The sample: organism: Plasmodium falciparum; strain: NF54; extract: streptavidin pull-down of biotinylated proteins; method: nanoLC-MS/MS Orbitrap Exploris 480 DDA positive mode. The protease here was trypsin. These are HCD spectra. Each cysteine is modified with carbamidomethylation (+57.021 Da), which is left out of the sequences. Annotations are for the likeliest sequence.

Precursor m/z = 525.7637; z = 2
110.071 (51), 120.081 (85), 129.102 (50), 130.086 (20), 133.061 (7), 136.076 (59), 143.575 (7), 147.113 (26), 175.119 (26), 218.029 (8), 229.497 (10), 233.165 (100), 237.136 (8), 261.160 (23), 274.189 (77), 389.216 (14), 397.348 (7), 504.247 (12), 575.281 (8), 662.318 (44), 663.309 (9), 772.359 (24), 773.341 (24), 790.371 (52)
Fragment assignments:
120.081  Imm-F
175.119  y1
233.165  a2
261.160  b2
274.189  y2
389.216  b3
504.247  y4
575.281  y5
662.318  b6
772.359  y7-H2O
773.341  y7-NH3
790.371  y7
Rank 1: FIQSADDVR (very strong)
Formula: C45H71N13O16
Monoisotopic mass: 1049.5142 Da
Measured neutral mass: 1049.513 Da
Stretches of unproven order: F1-I2